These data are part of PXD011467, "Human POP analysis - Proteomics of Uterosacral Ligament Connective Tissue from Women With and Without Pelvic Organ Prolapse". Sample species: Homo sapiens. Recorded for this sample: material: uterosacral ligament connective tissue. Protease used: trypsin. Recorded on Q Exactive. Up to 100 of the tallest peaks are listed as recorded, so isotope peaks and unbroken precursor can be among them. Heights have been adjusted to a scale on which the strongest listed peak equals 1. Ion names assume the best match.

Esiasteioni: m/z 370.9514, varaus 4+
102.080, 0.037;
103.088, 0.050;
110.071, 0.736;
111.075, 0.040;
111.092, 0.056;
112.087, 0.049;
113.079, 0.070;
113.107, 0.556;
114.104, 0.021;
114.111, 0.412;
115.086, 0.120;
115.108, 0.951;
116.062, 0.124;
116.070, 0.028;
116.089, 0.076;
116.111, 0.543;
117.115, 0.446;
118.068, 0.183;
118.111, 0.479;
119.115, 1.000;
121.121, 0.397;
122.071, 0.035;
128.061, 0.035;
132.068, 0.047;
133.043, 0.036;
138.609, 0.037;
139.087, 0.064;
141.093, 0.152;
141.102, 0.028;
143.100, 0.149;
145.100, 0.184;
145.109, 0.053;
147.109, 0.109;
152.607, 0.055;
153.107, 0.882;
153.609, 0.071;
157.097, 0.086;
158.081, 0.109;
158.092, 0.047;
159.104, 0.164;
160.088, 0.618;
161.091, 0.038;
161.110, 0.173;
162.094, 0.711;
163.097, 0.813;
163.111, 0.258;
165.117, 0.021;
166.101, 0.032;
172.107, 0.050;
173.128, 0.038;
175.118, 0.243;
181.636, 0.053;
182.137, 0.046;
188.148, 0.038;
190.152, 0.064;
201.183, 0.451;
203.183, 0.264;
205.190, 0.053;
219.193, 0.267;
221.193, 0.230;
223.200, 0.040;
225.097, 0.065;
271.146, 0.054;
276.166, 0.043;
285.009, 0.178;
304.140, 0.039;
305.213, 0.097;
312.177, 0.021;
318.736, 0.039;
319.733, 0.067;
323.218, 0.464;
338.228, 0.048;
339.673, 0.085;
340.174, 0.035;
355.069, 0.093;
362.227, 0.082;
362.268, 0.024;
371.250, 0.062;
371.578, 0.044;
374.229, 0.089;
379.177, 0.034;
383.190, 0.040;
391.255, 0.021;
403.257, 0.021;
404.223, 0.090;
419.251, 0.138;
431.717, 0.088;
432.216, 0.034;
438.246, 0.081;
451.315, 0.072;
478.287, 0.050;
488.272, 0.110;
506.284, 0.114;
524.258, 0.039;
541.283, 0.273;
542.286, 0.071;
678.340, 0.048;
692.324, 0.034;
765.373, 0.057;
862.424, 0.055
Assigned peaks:
reporter: 119.115
reporter: 115.108
imm. H: 110.071
reporter: 113.107
reporter: 116.111
reporter: 118.111
reporter: 117.115
reporter: 114.111
reporter: 121.121
y_4: 541.283
y_1: 175.118
b_2: 419.251
b_3: 506.284
b_3-H2O: 488.272
cleaved tag: 305.213
y_3: 404.223
y_7^2: 431.717
y_5^2: 339.673
y_4 iso1: 542.286
y_6: 765.373
y_7: 862.424
y_4^2: 271.146
a_3: 478.287
imm. R-NH3: 112.087
y_5: 678.340
y_1-NH3: 158.092
y_2: 276.166
y_6^2: 383.190
imm. H iso1: 111.075
y_4-NH3: 524.258
y_5^2 iso1: 340.174
y_7^2 iso1: 432.216
a_2: 391.255
reporter: 114.104
Leading candidate: (itraq8)-GGSLPSHHQTR
P(correct): 99%
Monoisotopic mass: 1479.7849 Da | Protein match: Basement membrane-specific heparan sulfate proteoglycan core protein (HSPG2, P98160)